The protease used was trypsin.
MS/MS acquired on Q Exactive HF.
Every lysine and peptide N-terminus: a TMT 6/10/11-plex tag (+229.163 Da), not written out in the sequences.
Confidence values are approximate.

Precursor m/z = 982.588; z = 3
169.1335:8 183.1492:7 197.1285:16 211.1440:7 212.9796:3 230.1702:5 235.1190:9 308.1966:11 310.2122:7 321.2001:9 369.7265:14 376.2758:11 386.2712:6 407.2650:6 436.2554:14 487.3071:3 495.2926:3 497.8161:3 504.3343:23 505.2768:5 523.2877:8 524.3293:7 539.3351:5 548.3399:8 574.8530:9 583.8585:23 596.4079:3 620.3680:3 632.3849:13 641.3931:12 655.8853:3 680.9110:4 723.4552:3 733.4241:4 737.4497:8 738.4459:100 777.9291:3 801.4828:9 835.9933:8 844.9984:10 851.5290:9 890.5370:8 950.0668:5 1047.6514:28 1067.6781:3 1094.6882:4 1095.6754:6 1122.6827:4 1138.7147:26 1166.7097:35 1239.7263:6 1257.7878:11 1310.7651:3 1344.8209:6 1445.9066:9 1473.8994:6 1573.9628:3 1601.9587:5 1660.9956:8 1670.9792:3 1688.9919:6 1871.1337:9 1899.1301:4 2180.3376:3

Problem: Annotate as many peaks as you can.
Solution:
mz,ion
738.4459,y4
1166.7097,b9
1047.6514,y7
1138.7147,a9
504.3343,y2
583.8585,b9^2
197.1285,internal PV
369.7265,y4^2
436.2554,internal PPIQ
632.3849,b10^2
641.3931,y3
376.2758,y1
1257.7878,y9
308.1966,internal PIP
844.9984,b14^2
321.2001,y3^2
574.8530,b9-H2O^2
851.5290,y5
235.1190,internal PH
801.4828,b13^2
1871.1337,a16
1445.9066,a12
1660.9956,a14
548.3399,b8^2
835.9933,b14-H2O^2
169.1335,internal PV-CO
737.4497,b12^2
523.2877,internal PPIQS
890.5370,y14^2
524.3293,y7^2
183.1492,internal PI-CO
310.2122,internal LPV
211.1440,internal PI
1344.8209,y10
386.2712,b1
1473.8994,b12
407.2650,internal PLPV
1095.6754,b8
1688.9919,b14
230.1702,whole tag
1601.9587,b13
539.3351,b8-H2O^2
950.0668,b16^2
680.9110,b11^2
1899.1301,b16
596.4079,b3
1573.9628,a13
487.3071,y2-NH3
497.8161,b7^2
1670.9792,b14-H2O
1067.6781,a8

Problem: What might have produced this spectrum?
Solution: RPIPISTTAPPIQSPLPVIPHQK
Estimated confidence: confident, 99%
Runners-up: nothing close